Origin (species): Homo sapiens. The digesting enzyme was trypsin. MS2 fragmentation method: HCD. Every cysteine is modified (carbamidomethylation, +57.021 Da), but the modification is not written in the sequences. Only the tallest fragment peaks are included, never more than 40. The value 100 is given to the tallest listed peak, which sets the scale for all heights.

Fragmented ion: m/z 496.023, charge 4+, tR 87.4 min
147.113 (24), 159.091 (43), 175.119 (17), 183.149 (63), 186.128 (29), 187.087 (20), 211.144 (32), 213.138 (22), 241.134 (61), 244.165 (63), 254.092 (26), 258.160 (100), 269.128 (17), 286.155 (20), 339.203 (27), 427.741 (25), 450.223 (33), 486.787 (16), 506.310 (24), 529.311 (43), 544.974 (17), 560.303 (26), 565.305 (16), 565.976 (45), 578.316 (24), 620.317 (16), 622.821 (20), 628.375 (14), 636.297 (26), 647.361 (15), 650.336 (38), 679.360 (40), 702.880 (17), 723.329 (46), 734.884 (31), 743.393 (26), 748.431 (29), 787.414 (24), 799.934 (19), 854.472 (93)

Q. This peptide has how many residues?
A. 16 residues long.

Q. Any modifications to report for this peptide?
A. Yes, list oxidation on M8.

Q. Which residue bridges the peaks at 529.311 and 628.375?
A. With a residue mass of 99.068, valine (V) matches the gap of 99.064.

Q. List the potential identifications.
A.
* WVPLQIDM(ox)KPEVPREK [99%]

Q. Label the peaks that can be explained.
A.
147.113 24 y1
159.091 43 immonium W
175.119 17 unknown
183.149 63 int. PL-CO
186.128 29 unknown
187.087 20 unknown
211.144 32 int. PL
213.138 22 unknown
241.134 61 unknown
244.165 63 unknown
254.092 26 unknown
258.160 100 a2
269.128 17 unknown
286.155 20 b2
339.203 27 int. PLQ
427.741 25 y7++
450.223 33 unknown
486.787 16 unknown
506.310 24 unknown
529.311 43 y4
544.974 17 unknown
560.303 26 unknown
565.305 16 y9++
565.976 45 y14+++
578.316 24 unknown
620.317 16 unknown
622.821 20 y10++
628.375 14 y5
636.297 26 unknown
647.361 15 y11-CH4SO++
650.336 38 unknown
679.360 40 y11++
702.880 17 unknown
723.329 46 unknown
734.884 31 y12-NH3++
743.393 26 y12++
748.431 29 unknown
787.414 24 unknown
799.934 19 y13++
854.472 93 y7

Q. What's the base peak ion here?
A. The signal at m/z 258.160 corresponds to a2, namely the first 2 residues (WV), charge 1+, minus CO.